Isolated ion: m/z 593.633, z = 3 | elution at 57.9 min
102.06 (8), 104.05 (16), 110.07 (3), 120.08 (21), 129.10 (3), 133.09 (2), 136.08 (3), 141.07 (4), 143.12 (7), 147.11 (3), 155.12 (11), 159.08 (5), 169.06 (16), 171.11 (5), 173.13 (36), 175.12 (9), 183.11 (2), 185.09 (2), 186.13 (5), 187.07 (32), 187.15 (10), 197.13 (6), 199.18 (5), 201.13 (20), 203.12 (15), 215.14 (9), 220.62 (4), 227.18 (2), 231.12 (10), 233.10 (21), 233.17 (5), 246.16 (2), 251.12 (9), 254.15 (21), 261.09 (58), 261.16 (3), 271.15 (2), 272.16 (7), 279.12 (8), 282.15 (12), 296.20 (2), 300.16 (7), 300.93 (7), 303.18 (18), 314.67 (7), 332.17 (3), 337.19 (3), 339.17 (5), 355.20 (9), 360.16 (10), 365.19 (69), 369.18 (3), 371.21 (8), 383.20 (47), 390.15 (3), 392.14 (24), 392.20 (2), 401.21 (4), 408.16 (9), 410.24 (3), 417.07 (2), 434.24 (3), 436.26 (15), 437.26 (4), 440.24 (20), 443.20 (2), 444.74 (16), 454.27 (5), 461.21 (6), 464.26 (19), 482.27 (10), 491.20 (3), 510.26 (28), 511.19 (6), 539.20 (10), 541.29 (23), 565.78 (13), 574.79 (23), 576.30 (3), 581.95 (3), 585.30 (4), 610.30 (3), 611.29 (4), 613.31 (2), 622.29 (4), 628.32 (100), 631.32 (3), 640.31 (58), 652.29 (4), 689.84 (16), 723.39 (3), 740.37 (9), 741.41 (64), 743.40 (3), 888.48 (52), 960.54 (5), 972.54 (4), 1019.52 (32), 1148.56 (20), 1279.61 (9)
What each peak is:
102.06,a1
104.05,immonium M
110.07,immonium H
120.08,immonium F
143.12,GL-CO internal
159.08,a2
169.06,b2-H2O
171.11,GL internal
173.13,TV-CO internal
175.12,y1
183.11,TV-H2O internal
187.07,b2
187.15,LT-CO internal
197.13,LT-H2O internal
201.13,TV internal
203.12,VM-CO internal
215.14,LT internal
220.62,y4 2+
231.12,VM internal
233.10,ME-CO internal
233.17,FI-CO internal
246.16,y2
251.12,MF-CO internal
261.09,ME internal
261.16,FI internal
271.15,y5 2+
272.16,a3
279.12,MF internal
282.15,b3-H2O
300.16,b3
303.18,y3
314.67,y6 2+
332.17,TVM internal
360.16,VME internal
371.21,y7 2+
383.20,b4-H2O
390.15,EMF-H2O internal
392.14,MEM internal
401.21,b4
408.16,EMF internal
440.24,y4
444.74,y8 2+
461.21,TVME internal
482.27,b5-H2O
491.20,VMEM internal
510.26,y9 2+
539.20,MEMF internal
541.29,y5
565.78,y10-H2O 2+
574.79,y10 2+
611.29,y6-NH3
613.31,b6-H2O
628.32,y6
631.32,b6
640.31,y11 2+
689.84,y12 2+
723.39,y7-H2O
740.37,y13 2+
741.41,y7
888.48,y8
1019.52,y9
1148.56,y10
1279.61,y11
Likeliest peptide: EGLTVMEMFISTHGAR
Reliability: very high, 99%
Could also be: none
Mods: none
Formula: C76H123N21O24S2
Matched intensity: 80%
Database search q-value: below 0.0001
Measured neutral mass: 1777.877 Da
Residues the ladder does not order: E1-G2

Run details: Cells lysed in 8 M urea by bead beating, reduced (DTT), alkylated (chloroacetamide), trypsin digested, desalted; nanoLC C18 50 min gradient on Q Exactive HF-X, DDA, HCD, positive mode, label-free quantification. Sample conditions: material: bacterial cells; medium: meat simulation medium; time: exponential growth phase. Proteins were proteolysed with trypsin. Measured on Q Exactive HF-X (HCD).